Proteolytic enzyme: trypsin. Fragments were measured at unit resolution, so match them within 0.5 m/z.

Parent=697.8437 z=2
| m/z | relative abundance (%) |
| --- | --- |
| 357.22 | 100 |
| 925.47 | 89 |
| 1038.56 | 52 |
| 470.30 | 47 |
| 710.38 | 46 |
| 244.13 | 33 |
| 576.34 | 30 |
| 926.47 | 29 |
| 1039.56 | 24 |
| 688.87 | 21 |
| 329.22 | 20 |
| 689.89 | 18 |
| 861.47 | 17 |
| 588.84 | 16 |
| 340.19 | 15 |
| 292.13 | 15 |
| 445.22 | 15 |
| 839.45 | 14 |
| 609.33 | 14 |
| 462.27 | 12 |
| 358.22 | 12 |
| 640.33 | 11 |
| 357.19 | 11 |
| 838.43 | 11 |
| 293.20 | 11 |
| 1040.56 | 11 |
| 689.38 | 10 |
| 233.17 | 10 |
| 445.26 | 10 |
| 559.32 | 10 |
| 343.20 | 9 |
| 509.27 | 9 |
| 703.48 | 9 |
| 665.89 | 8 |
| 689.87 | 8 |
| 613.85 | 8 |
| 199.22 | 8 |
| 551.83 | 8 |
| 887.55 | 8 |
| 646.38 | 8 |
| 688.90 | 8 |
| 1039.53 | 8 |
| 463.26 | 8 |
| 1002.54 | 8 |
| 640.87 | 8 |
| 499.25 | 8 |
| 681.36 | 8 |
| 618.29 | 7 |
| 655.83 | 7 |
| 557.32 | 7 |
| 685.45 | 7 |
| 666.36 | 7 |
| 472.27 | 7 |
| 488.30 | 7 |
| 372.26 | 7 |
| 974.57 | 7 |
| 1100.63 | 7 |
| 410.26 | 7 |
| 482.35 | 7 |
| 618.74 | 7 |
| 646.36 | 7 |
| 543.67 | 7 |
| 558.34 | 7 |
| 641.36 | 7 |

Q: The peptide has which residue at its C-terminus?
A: The residue is lysine (K).

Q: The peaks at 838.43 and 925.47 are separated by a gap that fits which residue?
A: Gap of 87.04 observed, consistent with residue mass 87.03 for serine (S).

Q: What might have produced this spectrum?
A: NEILSQTDM[Oxidation]ISK, 0.99

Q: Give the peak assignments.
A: y5 (609.33), y6 (710.38), y7 (838.43), y8 (925.47), y9 (1038.56), y10++ (576.34), y11++ (640.87), b2 (244.13), b3 (357.22), b4 (470.30), b5 (557.32), b6 (685.45), b3-NH3 (340.19), a3 or y3-H2O (329.22), precursor-H2O++ (688.87), b3 isotope (358.22), y8 isotope (926.47), y9 isotope (1039.53)

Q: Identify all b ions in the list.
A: b2, b3, b4, b5 and b6.

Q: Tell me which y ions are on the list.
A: y5, y6, y7, y8, y9, y10 and y11.